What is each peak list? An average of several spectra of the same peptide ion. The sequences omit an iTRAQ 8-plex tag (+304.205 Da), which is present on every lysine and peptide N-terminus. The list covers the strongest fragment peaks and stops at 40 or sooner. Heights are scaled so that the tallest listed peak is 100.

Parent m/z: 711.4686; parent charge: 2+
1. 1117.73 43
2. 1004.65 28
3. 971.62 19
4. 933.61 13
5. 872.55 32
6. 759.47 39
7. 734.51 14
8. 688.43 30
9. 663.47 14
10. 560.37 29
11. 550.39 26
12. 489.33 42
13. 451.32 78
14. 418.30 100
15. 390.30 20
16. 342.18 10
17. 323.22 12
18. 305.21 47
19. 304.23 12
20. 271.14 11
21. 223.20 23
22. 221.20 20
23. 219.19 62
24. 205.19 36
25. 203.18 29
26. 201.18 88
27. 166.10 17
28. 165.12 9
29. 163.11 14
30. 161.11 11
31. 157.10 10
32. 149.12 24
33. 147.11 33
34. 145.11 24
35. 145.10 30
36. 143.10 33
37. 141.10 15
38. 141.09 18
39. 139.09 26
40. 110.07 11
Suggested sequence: IAAQALVK
Match probability: 99%
Modified residues: only the fixed ones
Formula: C51[13C]14H116N16[15N]2O16
Calculated monoisotopic mass: 1420.9227 Da
Matched intensity: 48%
Backbone bonds with an ion: 7 of 7
Stretches of unproven order: none
Peak assignments: y1 (451.32), y2 (550.39), y3 (663.47), y4 (734.51), y6 (933.61), y7 (1004.65), b1 (418.30), b2 (489.33), b3 (560.37), b4 (688.43), b5 (759.47), b6 (872.55), b7 (971.62), a1 (390.30), int AAQ (271.14), int AAQA (342.18), whole tag (305.21)

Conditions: The sample was sourced from Escherichia coli. Note that fragmentation was by HCD.